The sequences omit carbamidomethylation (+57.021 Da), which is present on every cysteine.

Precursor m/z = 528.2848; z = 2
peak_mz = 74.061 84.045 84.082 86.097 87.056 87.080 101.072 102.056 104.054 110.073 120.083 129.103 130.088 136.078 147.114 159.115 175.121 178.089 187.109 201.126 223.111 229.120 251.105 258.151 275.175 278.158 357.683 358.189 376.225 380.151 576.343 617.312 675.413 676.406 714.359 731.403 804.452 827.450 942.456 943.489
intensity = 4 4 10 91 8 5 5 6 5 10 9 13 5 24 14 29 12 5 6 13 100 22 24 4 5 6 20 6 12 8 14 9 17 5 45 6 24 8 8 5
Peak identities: y1 +R at 175.121 | y5 at 617.312 | y6 +P at 714.359 | y6++ at 357.683 | y7 +L at 827.450 | y8 +D at 942.456 | b2 +ID at 229.120 | a2 at 201.126 | E-H2O immonium at 84.045 | L/I immonium at 86.097 | N immonium at 87.056 | Q immonium at 101.072 | E immonium at 102.056
Sequence: IDLPNEQAR
Estimated confidence: 99%
Modified residues: none
Formula: C44H74N14O16
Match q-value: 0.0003
Protein match: 26S proteasome regulatory subunit 10B (PSMC6, P62333)
Neutral mass: 1054.555 Da
Specificity: one end was not made by the enzyme
Stretches of unproven order: N5-A8

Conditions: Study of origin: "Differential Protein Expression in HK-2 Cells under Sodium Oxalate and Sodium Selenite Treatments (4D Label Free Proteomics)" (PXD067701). Taxon: Homo sapiens. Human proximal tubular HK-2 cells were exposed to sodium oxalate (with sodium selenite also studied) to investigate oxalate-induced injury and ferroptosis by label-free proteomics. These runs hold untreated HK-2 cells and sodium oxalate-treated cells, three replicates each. Conditions of this sample: strain: HK-2; material: cells. Digest: trypsin. MS2 spectra: HCD, acquired on Q Exactive.